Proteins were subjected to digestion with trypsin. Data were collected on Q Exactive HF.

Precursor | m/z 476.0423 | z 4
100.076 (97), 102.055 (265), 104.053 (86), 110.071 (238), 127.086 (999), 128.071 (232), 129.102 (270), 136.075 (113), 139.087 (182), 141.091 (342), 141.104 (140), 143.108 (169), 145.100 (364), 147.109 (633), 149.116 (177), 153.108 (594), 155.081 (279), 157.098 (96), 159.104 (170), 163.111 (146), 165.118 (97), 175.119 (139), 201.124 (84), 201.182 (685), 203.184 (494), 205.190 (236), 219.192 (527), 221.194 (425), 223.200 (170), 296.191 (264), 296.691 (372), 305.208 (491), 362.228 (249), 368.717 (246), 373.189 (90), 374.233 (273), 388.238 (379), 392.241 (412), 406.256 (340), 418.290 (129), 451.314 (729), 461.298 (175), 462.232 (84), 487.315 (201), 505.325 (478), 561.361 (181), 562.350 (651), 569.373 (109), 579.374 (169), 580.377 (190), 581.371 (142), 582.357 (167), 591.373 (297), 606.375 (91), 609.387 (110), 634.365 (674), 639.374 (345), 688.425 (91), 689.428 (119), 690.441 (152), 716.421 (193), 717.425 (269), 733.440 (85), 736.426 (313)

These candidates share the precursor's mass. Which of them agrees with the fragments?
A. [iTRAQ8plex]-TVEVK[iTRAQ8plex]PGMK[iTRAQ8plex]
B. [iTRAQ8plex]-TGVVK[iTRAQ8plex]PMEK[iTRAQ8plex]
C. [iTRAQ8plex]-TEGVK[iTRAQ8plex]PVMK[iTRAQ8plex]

Answer: A
b and y ions matched to peaks: 9 for A, 3 for B and 4 for C.

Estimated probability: 0.99
Peak assignments: 102.055 (immonium E); 104.053 (immonium M); 305.208 (cleaved tag); 368.717 (y4^2); 406.256 (b1); 451.314 (y1); 487.315 (b2-H2O); 505.325 (b2); 582.357 (y2); 606.375 (a3); 634.365 (b3); 639.374 (y3); 733.440 (b4); 736.426 (y4)